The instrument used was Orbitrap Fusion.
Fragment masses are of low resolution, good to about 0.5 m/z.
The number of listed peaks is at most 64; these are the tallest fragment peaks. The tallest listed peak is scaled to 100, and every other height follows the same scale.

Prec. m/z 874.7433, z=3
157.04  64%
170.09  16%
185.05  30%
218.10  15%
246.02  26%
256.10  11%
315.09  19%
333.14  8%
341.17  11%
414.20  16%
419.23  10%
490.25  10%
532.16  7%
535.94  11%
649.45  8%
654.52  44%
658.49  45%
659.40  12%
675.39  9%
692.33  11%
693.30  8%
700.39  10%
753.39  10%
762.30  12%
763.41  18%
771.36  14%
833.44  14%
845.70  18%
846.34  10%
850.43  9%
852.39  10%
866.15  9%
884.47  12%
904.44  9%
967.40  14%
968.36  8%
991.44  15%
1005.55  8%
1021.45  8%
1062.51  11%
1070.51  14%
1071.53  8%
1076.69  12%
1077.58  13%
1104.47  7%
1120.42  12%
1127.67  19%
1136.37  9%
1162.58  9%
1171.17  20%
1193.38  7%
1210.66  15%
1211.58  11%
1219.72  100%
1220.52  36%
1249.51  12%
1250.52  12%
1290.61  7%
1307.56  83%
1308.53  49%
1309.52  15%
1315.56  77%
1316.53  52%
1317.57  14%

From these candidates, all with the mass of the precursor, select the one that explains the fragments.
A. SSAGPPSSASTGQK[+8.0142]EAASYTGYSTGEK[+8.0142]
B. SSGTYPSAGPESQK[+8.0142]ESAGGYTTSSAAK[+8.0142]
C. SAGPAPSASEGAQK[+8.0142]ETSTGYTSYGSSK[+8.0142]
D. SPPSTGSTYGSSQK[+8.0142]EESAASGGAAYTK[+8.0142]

Chosen: D (SPPSTGSTYGSSQK[+8.0142]EESAASGGAAYTK[+8.0142]).

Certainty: 99%
Explained peaks: 256.10 (y2), 419.23 (y3), 490.25 (y4), 675.39 (y7), 762.30 (y8), 833.44 (y9), 904.44 (y10), 991.44 (y11), 1120.42 (y12), 1249.51 (y13), 1127.67 (y23 2+), 1171.17 (y24 2+), 1219.72 (y25 2+), 185.05 (b2), 157.04 (a2), 341.17 (a4), 850.43 (a9), 1250.52 (y13 isotope)